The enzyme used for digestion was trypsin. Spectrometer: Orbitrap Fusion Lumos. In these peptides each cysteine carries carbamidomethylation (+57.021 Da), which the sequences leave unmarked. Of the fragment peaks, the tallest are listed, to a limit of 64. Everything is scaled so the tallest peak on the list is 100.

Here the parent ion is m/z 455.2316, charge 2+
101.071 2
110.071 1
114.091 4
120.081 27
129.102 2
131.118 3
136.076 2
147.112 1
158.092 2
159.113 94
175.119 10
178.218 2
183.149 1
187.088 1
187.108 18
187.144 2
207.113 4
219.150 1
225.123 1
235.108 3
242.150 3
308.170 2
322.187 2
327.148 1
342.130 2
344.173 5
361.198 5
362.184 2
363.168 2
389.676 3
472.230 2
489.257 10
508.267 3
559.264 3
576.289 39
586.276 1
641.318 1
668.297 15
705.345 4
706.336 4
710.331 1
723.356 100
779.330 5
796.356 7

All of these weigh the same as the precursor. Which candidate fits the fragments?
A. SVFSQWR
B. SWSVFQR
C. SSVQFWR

Option A. Matches among the b and y ions: 7 for A, 1 for B and 3 for C.

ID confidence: 99%
Peak assignments: 723.356 [y5]; 159.113 [a2]; 576.289 [y4]; 120.081 [Imm-F]; 187.108 [b2]; 175.119 [y1]; 489.257 [y3]; 344.173 [y2-NH3]; 361.198 [y2]; 706.336 [y5-NH3]; 705.345 [y5-H2O]; 207.113 [FS-CO internal]; 559.264 [y4-NH3]; 235.108 [FS internal]; 101.071 [Imm-Q]; 363.168 [FSQ internal]; 362.184 [y5++]; 472.230 [y3-NH3]; 158.092 [y1-NH3]